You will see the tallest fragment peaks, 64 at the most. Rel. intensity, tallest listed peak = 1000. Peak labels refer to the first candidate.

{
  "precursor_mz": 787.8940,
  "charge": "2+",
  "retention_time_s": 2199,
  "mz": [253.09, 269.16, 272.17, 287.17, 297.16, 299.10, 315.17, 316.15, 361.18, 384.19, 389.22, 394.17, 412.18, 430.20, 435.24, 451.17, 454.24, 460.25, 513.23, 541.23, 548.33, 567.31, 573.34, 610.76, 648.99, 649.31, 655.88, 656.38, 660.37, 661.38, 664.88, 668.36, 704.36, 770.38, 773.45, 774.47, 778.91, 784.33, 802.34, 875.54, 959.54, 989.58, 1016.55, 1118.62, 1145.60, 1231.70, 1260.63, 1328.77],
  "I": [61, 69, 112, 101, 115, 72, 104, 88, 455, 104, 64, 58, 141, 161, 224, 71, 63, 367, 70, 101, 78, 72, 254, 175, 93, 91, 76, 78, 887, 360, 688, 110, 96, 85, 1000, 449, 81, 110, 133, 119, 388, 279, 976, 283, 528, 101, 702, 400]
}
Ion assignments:
361.18  y3 +EGR
460.25  y4 +V
573.34  y5 +L
660.37  y6 +S
773.45  y7 +L
959.54  y8 +W
1016.55  y9 +G
1145.60  y10 +E
1260.63  y11 +D
315.17  b4
430.20  b5 +D
802.34  b8 +EGW
297.16  b4-H2O
412.18  b5-H2O
541.23  b6-H2O
784.33  b8-H2O
287.17  a4
Best match: GGSLDEGWLSLVEGR (confidence 0.99)
Theoretical neutral mass: 1573.7736 Da; Error: -0.1 ppm; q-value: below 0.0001; From protein: Glycosyl hydrolase, family 57 (MXAN_2994, Q1D820); Precursor neutral mass: 1573.773 Da; Residues whose order the peaks leave open: G1-L4, E13-R15

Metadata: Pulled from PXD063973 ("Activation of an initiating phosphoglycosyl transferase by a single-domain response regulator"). Source species: Myxococcus xanthus DK 1622. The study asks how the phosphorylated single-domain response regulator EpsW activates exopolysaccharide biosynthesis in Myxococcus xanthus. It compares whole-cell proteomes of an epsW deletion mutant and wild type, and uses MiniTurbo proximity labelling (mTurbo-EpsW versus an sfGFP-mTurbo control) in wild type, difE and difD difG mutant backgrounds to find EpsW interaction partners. Experimental condition: strain: DK1622 background; material: cells. The enzyme used for digestion was trypsin. The spectra come from Orbitrap Exploris 480, and fragmentation was by HCD.